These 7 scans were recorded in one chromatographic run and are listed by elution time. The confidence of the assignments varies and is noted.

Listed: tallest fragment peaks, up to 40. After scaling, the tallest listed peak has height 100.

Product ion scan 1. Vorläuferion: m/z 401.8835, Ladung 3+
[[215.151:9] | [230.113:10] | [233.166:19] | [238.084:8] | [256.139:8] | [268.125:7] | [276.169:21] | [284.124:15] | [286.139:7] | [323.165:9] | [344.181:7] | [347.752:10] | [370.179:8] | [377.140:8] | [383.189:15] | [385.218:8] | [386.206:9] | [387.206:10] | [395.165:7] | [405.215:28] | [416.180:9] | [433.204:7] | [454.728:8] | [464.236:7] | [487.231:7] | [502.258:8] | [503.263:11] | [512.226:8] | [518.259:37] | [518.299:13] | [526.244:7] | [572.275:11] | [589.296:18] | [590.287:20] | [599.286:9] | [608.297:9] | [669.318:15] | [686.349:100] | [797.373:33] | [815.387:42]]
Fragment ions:
* 686.349 = y6
* 815.387 = y7
* 518.259 = y4
* 405.215 = internal-FKE
* 276.169 = internal-FK
* 233.166 = a2
* 589.296 = y5
* 669.318 = y6-NH3
* 284.124 = internal-PAD
* 518.299 = b4
* 572.275 = y5-NH3
* 387.206 = internal-FKE-H2O
* 386.206 = y3-NH3
* 385.218 = y3-H2O
Suggested sequence: IFKEPADLDR [highly likely, 90%]

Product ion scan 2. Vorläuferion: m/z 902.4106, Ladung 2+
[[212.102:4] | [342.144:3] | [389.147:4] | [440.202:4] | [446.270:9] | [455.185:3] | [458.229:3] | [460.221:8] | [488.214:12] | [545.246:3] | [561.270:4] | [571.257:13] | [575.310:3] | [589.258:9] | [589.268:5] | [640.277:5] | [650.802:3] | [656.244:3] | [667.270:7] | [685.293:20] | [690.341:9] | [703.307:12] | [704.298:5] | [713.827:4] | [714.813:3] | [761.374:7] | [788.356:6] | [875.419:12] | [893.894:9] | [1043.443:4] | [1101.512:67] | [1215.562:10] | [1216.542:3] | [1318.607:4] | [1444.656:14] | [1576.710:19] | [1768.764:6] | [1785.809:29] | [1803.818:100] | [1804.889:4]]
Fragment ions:
* 1803.818 = prec
* 1101.512 = y10
* 685.293 = b7-H2O
* 1444.656 = y14
* 571.257 = b6-H2O
* 875.419 = y8
* 488.214 = b5
* 703.307 = b7
* 1215.562 = y11
* 893.894 = prec-NH3^2
* 446.270 = y4
* 690.341 = y6
* 460.221 = a5
* 761.374 = y7
* 788.356 = y15^2
* 589.268 = b6
* 1043.443 = b10
* 561.270 = a6
* 212.102 = internal-NP
* 713.827 = y14-H2O^2
* 342.144 = b3-H2O
* 455.185 = internal-NPEN
* 575.310 = y5
Suggested sequence: EVMGATNPENADEGTIR [almost certain, 99%]

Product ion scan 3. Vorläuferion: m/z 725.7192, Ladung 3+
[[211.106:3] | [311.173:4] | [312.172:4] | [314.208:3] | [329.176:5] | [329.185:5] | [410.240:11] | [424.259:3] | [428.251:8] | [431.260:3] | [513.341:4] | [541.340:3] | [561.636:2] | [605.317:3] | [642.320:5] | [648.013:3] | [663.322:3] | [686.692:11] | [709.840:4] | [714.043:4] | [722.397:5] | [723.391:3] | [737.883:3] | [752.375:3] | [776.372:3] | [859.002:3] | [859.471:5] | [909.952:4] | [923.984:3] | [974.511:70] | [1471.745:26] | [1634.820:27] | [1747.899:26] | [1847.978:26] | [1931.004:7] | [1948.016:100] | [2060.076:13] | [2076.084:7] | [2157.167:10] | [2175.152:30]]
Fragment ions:
* 1948.016 = y17
* 974.511 = y17^2
* 2175.152 = prec
* 1634.820 = y14
* 1747.899 = y15
* 1471.745 = y13
* 410.240 = b4-H2O
* 428.251 = b4
* 2076.084 = y18
* 1931.004 = y17-NH3
* 329.185 = b3
* 722.397 = y7
* 513.341 = a5
* 311.173 = b3-H2O
* 211.106 = b2-NH3
* 314.208 = internal-TVL
* 923.984 = y16^2
* 431.260 = y4
* 605.317 = y11-H2O^2
* 541.340 = b5
Suggested sequence: VQTVLYPFRPDHPGHNVAK [highly likely, 90%]

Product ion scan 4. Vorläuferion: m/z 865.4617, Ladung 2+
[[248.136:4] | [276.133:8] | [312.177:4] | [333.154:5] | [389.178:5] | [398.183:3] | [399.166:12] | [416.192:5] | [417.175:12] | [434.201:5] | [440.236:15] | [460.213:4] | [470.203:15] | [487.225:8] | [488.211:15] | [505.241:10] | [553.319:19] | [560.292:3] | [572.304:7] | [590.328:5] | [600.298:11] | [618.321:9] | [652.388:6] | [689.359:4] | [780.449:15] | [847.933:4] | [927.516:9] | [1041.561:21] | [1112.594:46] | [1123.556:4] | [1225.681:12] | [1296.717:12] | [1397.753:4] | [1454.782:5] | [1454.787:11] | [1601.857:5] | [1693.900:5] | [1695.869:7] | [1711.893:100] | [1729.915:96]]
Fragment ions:
* 1729.915 = prec
* 1112.594 = y9
* 1041.561 = y8
* 553.319 = y4
* 440.236 = y3
* 780.449 = y6
* 488.211 = b5-NH3
* 1296.717 = y11
* 417.175 = b4-NH3
* 1225.681 = y10
* 1454.787 = y13
* 505.241 = b5
* 927.516 = y7
* 618.321 = b6
* 487.225 = b5-H2O
* 276.133 = b2
* 652.388 = y5
* 434.201 = b4
* 590.328 = a6
* 416.192 = b4-H2O
* 333.154 = b3
* 1601.857 = y14
* 312.177 = y2
* 248.136 = a2
* 689.359 = b7
* 1397.753 = y12
Suggested sequence: QFGTAIANFQVLQHR [almost certain, 99%]

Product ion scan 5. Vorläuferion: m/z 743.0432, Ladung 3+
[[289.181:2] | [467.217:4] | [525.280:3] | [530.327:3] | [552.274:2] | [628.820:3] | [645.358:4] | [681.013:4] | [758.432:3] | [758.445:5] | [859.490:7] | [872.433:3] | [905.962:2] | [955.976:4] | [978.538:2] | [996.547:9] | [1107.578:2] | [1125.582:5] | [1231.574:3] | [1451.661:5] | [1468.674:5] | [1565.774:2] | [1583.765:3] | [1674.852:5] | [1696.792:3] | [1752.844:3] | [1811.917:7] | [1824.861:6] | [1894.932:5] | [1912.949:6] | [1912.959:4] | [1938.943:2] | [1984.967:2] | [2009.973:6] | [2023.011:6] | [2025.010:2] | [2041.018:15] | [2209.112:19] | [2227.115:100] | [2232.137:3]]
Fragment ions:
* 2227.115 = prec
* 2041.018 = y19
* 996.547 = y9
* 859.490 = y8
* 1811.917 = y16
* 2023.011 = y19-H2O
* 2009.973 = b19
* 758.445 = y7
* 1894.932 = y17-H2O
* 1674.852 = y15
* 1125.582 = y10
* 1451.661 = b14-H2O
* 645.358 = y6
* 681.013 = y19^3
* 1912.959 = y17
* 530.327 = y5
* 1231.574 = b12
* 872.433 = b9
* 628.820 = y11^2
* 1107.578 = y10-H2O
* 1938.943 = b18
* 978.538 = y9-H2O
Suggested sequence: SVGATHTAFVMEHTIDQLAAK [almost certain, 99%]

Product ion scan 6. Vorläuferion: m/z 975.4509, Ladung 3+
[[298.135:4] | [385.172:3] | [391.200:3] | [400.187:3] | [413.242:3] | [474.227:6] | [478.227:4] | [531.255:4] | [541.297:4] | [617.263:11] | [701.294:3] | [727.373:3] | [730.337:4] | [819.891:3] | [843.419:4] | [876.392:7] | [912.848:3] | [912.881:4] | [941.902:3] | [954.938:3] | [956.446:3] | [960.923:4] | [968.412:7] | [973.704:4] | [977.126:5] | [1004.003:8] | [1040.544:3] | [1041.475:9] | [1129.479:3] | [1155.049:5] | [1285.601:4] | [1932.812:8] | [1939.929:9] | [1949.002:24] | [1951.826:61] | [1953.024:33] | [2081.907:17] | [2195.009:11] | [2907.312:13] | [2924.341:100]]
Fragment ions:
* 2924.341 = prec
* 2081.907 = y20
* 2195.009 = y21
* 617.263 = b6
* 1041.475 = y20^2
* 968.412 = y19-H2O^2
* 876.392 = y17^2
* 1285.601 = y24^2
* 843.419 = b8
* 912.881 = b18-NH3^2
* 730.337 = b7
* 941.902 = y18^2
* 956.446 = y27^3
Suggested sequence: GPEAFDLLQAMNTGHDGSMGTLHANSPR [about even, 60%] / other [about even, 40%]

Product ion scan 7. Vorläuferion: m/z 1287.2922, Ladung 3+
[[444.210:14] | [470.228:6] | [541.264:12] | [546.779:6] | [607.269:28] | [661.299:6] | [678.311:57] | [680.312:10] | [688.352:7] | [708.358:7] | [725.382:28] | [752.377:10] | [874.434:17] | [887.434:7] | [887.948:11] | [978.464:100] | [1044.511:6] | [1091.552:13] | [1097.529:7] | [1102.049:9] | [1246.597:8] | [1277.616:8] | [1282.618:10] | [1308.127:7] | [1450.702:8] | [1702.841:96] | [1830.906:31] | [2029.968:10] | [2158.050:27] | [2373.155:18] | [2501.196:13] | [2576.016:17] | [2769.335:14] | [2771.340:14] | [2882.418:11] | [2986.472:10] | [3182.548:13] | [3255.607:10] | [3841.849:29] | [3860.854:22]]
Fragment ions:
* 978.464 = y9
* 1702.841 = y16
* 678.311 = b7
* 1830.906 = y18
* 607.269 = b6
* 2158.050 = b23
* 874.434 = b9
* 444.210 = b5
* 2769.335 = b29
* 2501.196 = y25
* 1091.552 = y10
* 3182.548 = y32
* 541.264 = internal-PETVN
* 2882.418 = b30
* 2029.968 = b21
* 752.377 = y7
* 2986.472 = y30
* 1246.597 = b13
* 887.434 = y17^2
* 688.352 = y13^2
* 470.228 = internal-PVSGE
Suggested sequence: AASDVYAPVSGEVIEGNGELAGAPETVNALPESGGWFAK [highly likely, 90%]

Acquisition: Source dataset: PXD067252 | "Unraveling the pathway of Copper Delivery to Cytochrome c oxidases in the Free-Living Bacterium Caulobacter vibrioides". The sample was prepared from Caulobacter vibrioides NA1000. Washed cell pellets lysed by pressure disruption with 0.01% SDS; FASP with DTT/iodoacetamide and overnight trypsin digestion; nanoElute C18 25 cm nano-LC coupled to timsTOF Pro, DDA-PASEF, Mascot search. The sample: strain: NA1000; material: whole cells. Cleaved with trypsin. Tandem mass spectra were obtained on timsTOF Pro.